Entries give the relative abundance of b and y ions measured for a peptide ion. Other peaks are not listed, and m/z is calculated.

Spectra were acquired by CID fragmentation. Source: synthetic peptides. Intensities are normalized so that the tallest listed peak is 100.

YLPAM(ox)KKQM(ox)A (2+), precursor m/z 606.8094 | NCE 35
277.1547 : 4.00% "b2"
384.6908 : 1.00% "y6^2"
420.2093 : 1.00% "y7^2"
468.7357 : 100.00% "y8^2"
493.2439 : 3.00% "y4"
525.2777 : 3.00% "y9^2"
562.2856 : 2.00% "b9^2"
621.3389 : 1.00% "y5"
768.3743 : 2.00% "y6"
936.4641 : 12.00% "y8"

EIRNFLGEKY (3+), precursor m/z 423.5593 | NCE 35
310.1761 : 2.53% "y2"
378.7000 : 15.19% "y6^2"
387.2189 : 34.18% "b6^2"
439.2187 : 5.06% "y3"
496.2402 : 100.00% "y4"
513.7720 : 7.59% "y8^2"
544.2984 : 2.53% "b9^2"
609.3243 : 12.66% "y5"
660.3464 : 8.86% "b5"

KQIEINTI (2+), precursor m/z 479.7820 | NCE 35
233.1496 : 21.42% "y2"
347.1925 : 42.85% "y3"
370.2449 : 21.42% "b3"
414.2347 : 100.00% "b7^2"
460.2766 : 14.28% "y4"
499.2875 : 21.42% "b4"
589.3192 : 14.28% "y5"
612.3715 : 85.69% "b5"
726.4145 : 42.85% "b6"
827.4622 : 71.44% "b7"

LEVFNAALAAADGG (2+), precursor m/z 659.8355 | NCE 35
243.1339 : 5.00% "b2"
248.0877 : 11.00% "y3"
319.1248 : 14.00% "y4"
342.2024 : 8.00% "b3"
390.1619 : 48.00% "y5"
461.1991 : 91.99% "y6"
489.2708 : 8.00% "b4"
574.2831 : 58.98% "y7"
603.3137 : 18.99% "b5"
645.3203 : 42.99% "y8"
674.3508 : 18.99% "b6"
716.3574 : 13.00% "y9"
745.3879 : 43.99% "b7"
830.4003 : 16.00% "y10"
858.4720 : 100.00% "b8"
929.5091 : 83.01% "b9"
977.4687 : 13.00% "y11"
1000.5462 : 42.99% "b10"
1071.5834 : 23.00% "b11"
1076.5371 : 1.00% "y12"
1186.6102 : 6.00% "b12"

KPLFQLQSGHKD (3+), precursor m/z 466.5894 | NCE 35
226.1550 : 3.80% "b2"
262.1397 : 10.13% "y2"
272.1297 : 7.59% "y5^2"
307.6867 : 8.86% "b5^2"
336.1590 : 5.06% "y6^2"
339.2391 : 5.06% "b3"
364.2287 : 8.86% "b6^2"
392.7010 : 10.13% "y7^2"
399.1987 : 5.06% "y3"
428.2580 : 17.72% "b7^2"
456.2201 : 15.19% "y4"
486.3075 : 11.40% "b4"
530.2645 : 15.19% "y9^2"
543.2521 : 63.28% "y5"
568.8142 : 21.52% "b10^2"
586.8066 : 11.40% "y10^2"
614.3661 : 26.59% "b5"
632.8617 : 8.86% "b11^2"
635.3329 : 100.00% "y11^2"
671.3107 : 12.66% "y6"
727.4501 : 16.46% "b6"
784.3948 : 6.33% "y7"
855.5087 : 2.53% "b7"
912.4534 : 1.27% "y8"
1059.5217 : 2.53% "y9"

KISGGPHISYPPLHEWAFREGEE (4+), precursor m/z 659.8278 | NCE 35
339.1901 : 18.52% "b7^2"
395.7321 : 11.11% "b8^2"
430.5230 : 7.41% "y10^3"
439.2481 : 7.41% "b9^2"
463.1671 : 1.85% "y4"
495.6051 : 16.66% "b14^3"
512.2302 : 12.96% "y8^2"
520.7798 : 12.96% "b10^2"
532.9196 : 18.52% "y13^3"
538.6193 : 31.47% "b15^3"
540.3140 : 3.70% "b6"
576.7515 : 3.70% "y9^2"
587.2740 : 3.70% "y14^3"
600.6458 : 9.26% "b16^3"
616.2847 : 1.85% "y15^3"
617.8326 : 5.55% "b12^2"
619.2682 : 14.82% "y5"
624.3248 : 14.82% "b17^3"
645.2809 : 9.26% "y10^2"
674.3746 : 12.96% "b13^2"
677.3729 : 16.66% "b7"
725.3813 : 7.41% "b19^3"
732.0166 : 1.85% "y18^3"
742.9041 : 11.11% "b14^2"
750.3493 : 11.11% "y12^2"
751.0237 : 3.70% "y19^3"
766.3366 : 16.66% "y6"
768.3955 : 5.55% "b20^3"
770.0309 : 5.55% "y20^3"
787.4026 : 9.26% "b21^3"
790.4570 : 5.55% "b8"
798.8757 : 96.29% "y13^2"
807.4254 : 5.55% "b15^2"
830.4169 : 29.64% "b22^3"
836.7363 : 100.00% "y22^3"
837.3737 : 81.49% "y7"
880.4073 : 24.07% "y14^2"
923.9234 : 66.65% "y15^2"
980.4654 : 25.93% "y16^2"
1023.4531 : 25.93% "y8"
1040.5524 : 1.85% "b10"
1152.4956 : 12.96% "y9"
1154.5427 : 3.70% "y20^2"

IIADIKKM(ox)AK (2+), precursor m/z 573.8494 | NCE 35
218.1499 : 3.70% "y2"
227.1754 : 32.10% "b2"
298.2125 : 9.88% "b3"
365.1853 : 16.05% "y3"
367.7333 : 23.46% "y6^2"
413.2395 : 37.04% "b4"
425.2468 : 12.35% "y7^2"
460.7653 : 100.00% "y8^2"
493.2803 : 34.57% "y4"
500.7966 : 9.88% "b9^2"
517.3074 : 46.92% "y9^2"
526.3235 : 16.05% "b5"
621.3752 : 32.10% "y5"
654.4185 : 6.17% "b6"
734.4593 : 39.50% "y6"
782.5134 : 12.35% "b7"
849.4863 : 23.46% "y7"
920.5234 : 98.78% "y8"
929.5488 : 3.70% "b8"
1000.5859 : 14.82% "b9"

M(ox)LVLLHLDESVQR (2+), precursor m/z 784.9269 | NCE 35
261.1267 : 7.00% "b2"
303.1775 : 2.00% "y2"
360.1952 : 22.00% "b3"
402.2459 : 3.00% "y3"
473.2792 : 9.00% "b4"
489.2780 : 17.00% "y4"
492.2489 : 11.00% "y8^2"
548.7909 : 6.00% "y9^2"
586.3633 : 6.00% "b5"
605.3329 : 12.00% "y10^2"
618.3206 : 28.00% "y5"
654.8671 : 14.00% "y11^2"
711.4092 : 2.00% "y12^2"
723.4222 : 13.00% "b6"
733.3475 : 30.00% "y6"
836.5063 : 11.00% "b7"
846.4316 : 45.00% "y7"
951.5332 : 14.00% "b8"
983.4905 : 100.00% "y8"
1080.5758 : 10.00% "b9"
1096.5746 : 45.00% "y9"
1167.6078 : 1.00% "b10"
1209.6586 : 35.01% "y10"
1266.6763 : 1.00% "b11"
1308.7271 : 7.00% "y11"
1394.7349 : 3.00% "b12"

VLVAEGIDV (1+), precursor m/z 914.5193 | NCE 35
312.2282 : 1.00% "b3"
383.2653 : 4.00% "b4"
512.3079 : 14.00% "b5"
532.2613 : 15.00% "y5"
569.3293 : 25.00% "b6"
603.2985 : 17.00% "y6"
682.4134 : 100.00% "b7"
702.3668 : 7.00% "y7"
797.4404 : 95.02% "b8"
815.4509 : 7.00% "y8"

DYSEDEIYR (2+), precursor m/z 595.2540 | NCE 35
175.1190 : 2.00% "y1"
279.0975 : 23.00% "b2"
338.1823 : 20.00% "y2"
348.1716 : 2.00% "y5^2"
366.1296 : 7.00% "b3"
451.2664 : 8.00% "y3"
456.2089 : 5.00% "y7^2"
495.1722 : 4.00% "b4"
537.7405 : 3.00% "y8^2"
580.3090 : 8.00% "y4"
610.1991 : 3.00% "b5"
695.3359 : 21.00% "y5"
739.2417 : 5.00% "b6"
824.3785 : 18.99% "y6"
852.3257 : 12.00% "b7"
911.4105 : 100.00% "y7"
1015.3891 : 6.00% "b8"